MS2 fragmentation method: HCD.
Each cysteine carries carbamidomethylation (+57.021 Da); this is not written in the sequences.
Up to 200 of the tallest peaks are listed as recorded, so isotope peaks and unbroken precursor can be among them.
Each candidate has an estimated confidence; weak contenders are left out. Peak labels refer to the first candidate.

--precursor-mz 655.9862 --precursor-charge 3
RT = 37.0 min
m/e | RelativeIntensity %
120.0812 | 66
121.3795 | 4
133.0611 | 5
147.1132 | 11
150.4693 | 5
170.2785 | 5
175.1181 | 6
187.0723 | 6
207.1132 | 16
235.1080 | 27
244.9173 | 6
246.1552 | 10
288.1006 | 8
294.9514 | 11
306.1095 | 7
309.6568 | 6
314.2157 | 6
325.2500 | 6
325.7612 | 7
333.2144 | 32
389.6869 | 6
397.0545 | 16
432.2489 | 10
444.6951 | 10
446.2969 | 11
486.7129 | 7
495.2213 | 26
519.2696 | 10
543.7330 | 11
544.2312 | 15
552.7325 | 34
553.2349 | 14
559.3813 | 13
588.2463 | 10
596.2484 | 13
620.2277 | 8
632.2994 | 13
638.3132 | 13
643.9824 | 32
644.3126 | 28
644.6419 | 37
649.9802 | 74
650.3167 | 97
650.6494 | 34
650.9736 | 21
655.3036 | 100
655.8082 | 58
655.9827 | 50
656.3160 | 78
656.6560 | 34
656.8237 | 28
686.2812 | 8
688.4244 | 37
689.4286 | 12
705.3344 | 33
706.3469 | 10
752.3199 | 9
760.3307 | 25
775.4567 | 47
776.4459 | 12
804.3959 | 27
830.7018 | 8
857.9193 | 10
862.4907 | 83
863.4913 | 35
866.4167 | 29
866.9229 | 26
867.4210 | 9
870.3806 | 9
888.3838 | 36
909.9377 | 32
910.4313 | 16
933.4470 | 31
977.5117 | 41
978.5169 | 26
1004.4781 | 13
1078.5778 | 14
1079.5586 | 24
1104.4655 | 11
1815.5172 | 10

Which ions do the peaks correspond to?
| m/z | ion |
|---|---|
| 147.11 | y1 +K |
| 333.21 | y3 +SV |
| 446.30 | y4 +L |
| 559.38 | y5 +I |
| 688.42 | y6 +E |
| 775.46 | y7 +S |
| 862.49 | y8 +S |
| 977.51 | y9 +D |
| 1078.58 | y10 +T |
| 866.42 | y16 2+ |
| 909.94 | y17 2+ +S |
| 235.11 | b2 +FS |
| 588.25 | b5 +TDH |
| 760.33 | b7 +AT |
| 888.38 | b8 +Q |
| 444.70 | b8 2+ |
| 495.22 | b9 2+ +T |
| 1104.47 | b10 +D |
| 552.73 | b10 2+ |
| 596.25 | b11 2+ +S |
| 857.92 | y16-NH3 2+ |
| 870.38 | b8-H2O |
| 486.71 | b9-NH3 2+ |
| 543.73 | b10-H2O 2+ |
| 752.32 | b14-NH3 2+ |
| 207.11 | a2 |
| 649.98 | prec-H2O 3+ |
| 650.32 | prec-NH3 3+ |
| 655.98 | prec 3+ |
| 120.08 | F immonium |
| 553.23 | b10 2+ isotope |
| 650.65 | prec-NH3 3+ isotope |
| 656.32 | prec 3+ isotope |
| 656.66 | prec 3+ 2nd isotope |
| 689.43 | y6 isotope |
| 863.49 | y8 isotope |
| 866.92 | y16 2+ isotope |
| 867.42 | y16 2+ 2nd isotope |
| 910.43 | y17 2+ isotope |
| 978.52 | y9 isotope |

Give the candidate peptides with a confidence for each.
  FSTDHATQTDSSEILSVK [0.99]

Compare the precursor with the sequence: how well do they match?
The calculated value is m/z 655.9848, and the resulting error is +2.1 ppm.

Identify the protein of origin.
Uncharacterized protein C10orf67, mitochondrial (C10orf67, Q8IYJ2), residues 82 to 99.

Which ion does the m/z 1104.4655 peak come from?
m/z 1104.4655 represents b10, namely the first 10 residues (FSTDHATQTD), charge 1+.